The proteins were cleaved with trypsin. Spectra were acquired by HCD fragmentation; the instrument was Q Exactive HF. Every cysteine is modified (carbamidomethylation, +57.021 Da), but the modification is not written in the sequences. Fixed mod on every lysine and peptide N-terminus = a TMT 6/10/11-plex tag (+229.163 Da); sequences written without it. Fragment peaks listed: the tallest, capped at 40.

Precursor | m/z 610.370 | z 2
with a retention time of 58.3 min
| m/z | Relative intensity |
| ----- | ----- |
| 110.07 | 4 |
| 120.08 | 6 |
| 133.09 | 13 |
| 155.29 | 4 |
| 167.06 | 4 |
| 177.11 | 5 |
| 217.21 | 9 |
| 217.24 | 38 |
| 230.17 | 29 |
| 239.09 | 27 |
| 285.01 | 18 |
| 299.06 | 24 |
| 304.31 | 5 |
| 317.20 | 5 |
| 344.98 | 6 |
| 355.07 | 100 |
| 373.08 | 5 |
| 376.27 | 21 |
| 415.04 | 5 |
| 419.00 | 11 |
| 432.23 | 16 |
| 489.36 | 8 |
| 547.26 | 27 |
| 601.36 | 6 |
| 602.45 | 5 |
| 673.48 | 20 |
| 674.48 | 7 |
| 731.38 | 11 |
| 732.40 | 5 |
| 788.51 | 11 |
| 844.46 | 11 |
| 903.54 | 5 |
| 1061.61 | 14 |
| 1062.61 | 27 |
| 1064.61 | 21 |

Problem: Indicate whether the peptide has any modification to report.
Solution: Modifications to report: none.

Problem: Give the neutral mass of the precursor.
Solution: In daltons, 1218.725, from (m/z − 1.00728) × 2.

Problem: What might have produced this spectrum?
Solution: SDDALLK (99%)

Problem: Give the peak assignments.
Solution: 230.17 (whole tag), 317.20 (b1), 376.27 (y1), 432.23 (b2), 489.36 (y2), 547.26 (b3), 601.36 (precursor-H2O 2+), 602.45 (y3), 673.48 (y4), 731.38 (b5), 788.51 (y5), 844.46 (b6), 903.54 (y6)

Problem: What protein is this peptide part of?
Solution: Somatotropin (Gh1, P01244), residues 176 to 182; the same sequence is also encoded elsewhere (other genes: 1).

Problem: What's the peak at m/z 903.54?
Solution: The ion observed at m/z 903.54 is y6. It represents the last 6 residues (DDALLK), charge 1+.

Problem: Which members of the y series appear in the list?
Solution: y1, y2, y3, y4, y5 and y6.

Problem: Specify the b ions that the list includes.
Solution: b1, b2, b3, b5 and b6.